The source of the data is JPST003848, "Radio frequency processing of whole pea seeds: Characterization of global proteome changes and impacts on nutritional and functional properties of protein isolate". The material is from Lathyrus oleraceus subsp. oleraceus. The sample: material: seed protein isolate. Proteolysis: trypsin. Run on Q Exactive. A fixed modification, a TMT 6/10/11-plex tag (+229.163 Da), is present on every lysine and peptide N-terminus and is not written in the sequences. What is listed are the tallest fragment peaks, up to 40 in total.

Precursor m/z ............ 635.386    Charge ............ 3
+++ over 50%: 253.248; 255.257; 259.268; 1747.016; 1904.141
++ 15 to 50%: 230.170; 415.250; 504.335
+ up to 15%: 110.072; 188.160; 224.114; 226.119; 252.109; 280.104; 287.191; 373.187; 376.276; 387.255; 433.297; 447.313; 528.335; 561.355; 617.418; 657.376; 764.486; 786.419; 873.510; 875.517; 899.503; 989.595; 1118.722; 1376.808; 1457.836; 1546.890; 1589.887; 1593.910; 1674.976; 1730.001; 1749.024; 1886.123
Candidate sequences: {"GQIEELSKNAK": 0.99}
Modifications: only the fixed ones; Elemental formula: C75[13C]12H149N18[15N]3O25; Monoisotopic mass: 1903.1347 Da; Intensity explained: 29%; Bond coverage: 9 of 10; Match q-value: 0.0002; Observed mass: 1903.136 Da
Fragment matches: {"y1": 376.276, "y2": 447.313, "y3": 561.355, "y6": 1118.722, "y8": 1376.808, "b1": 287.191, "b2": 415.250, "b3": 528.335, "b4": 657.376, "b5": 786.419, "b6": 899.503, "b9": 1457.836, "a2": 387.255, "precursor": 1904.141, "tag ion": 230.170}